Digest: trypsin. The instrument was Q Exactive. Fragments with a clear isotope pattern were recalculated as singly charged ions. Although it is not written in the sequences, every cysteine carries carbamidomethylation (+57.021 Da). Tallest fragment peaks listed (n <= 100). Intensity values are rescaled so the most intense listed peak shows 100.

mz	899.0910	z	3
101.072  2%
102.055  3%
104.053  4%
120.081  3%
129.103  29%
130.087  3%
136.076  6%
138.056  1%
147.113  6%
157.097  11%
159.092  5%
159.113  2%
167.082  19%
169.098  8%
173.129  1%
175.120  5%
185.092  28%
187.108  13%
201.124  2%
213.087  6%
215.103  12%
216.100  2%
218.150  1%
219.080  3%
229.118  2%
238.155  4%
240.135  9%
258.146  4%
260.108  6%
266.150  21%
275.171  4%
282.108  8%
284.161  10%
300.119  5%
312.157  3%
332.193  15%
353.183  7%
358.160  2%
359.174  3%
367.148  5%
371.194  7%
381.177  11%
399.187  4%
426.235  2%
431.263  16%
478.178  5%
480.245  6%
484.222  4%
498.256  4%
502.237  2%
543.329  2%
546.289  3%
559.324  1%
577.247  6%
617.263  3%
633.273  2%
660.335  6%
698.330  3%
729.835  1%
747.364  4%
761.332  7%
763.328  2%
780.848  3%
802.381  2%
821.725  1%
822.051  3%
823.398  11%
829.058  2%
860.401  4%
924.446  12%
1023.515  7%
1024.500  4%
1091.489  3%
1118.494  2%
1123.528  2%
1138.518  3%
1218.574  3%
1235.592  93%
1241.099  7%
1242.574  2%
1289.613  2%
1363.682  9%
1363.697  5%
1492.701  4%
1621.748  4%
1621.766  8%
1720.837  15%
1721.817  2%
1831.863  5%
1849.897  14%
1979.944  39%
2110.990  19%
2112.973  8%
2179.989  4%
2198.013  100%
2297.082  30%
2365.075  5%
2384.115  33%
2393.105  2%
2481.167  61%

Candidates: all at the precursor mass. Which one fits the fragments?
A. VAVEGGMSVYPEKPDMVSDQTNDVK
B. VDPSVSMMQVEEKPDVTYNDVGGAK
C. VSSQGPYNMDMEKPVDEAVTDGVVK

B fits best. b and y ions matched: 2 for A, 25 for B and 3 for C.

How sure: 99%
Identified fragments: 147.113 is y1 | 218.150 is y2 | 275.171 is y3 | 332.193 is y4 | 431.263 is y5 | 546.289 is y6 | 660.335 is y7 | 823.398 is y8 | 924.446 is y9 | 1023.515 is y10 | 1235.592 is y12 | 1363.682 is y13 | 1621.766 is y15 | 1720.837 is y16 | 1979.944 is y18 | 2110.990 is y19 | 2198.013 is y20 | 2297.082 is y21 | 2384.115 is y22 | 2481.167 is y23 | 1241.099 is y23²⁺ | 215.103 is b2 | 312.157 is b3 | 399.187 is b4 | 498.256 is b5 | 129.103 is y1-H2O | 130.087 is y1-NH3 | 201.124 is y2-NH3 | 258.146 is y3-NH3 | 1218.574 is y12-NH3 | 802.381 is y15-H2O²⁺ | 1831.863 is y17-NH3 | 2179.989 is y20-H2O | 1289.613 is y24-H2O²⁺ | 381.177 is b4-H2O | 480.245 is b5-H2O | 698.330 is b7-H2O | 187.108 is a2 | 284.161 is a3 | 371.194 is a4 | 157.097 is int(VG) | 167.082 is int(PS-H2O) | 185.092 is int(PS) | 213.087 is int(DP) | 219.080 is int(SM) | 229.118 is int(VE) | 260.108 is int(MQ) | 282.108 is int(DPS-H2O) | 300.119 is int(DPS) | 358.160 is int(VEE) | 359.174 is int(MQV) | 478.178 is int(SMMQ) | 502.237 is int(PSVSM) | 633.273 is int(PSVSMM) | 101.072 is Imm-Q | 102.055 is Imm-E | 104.053 is Imm-M | 136.076 is Imm-Y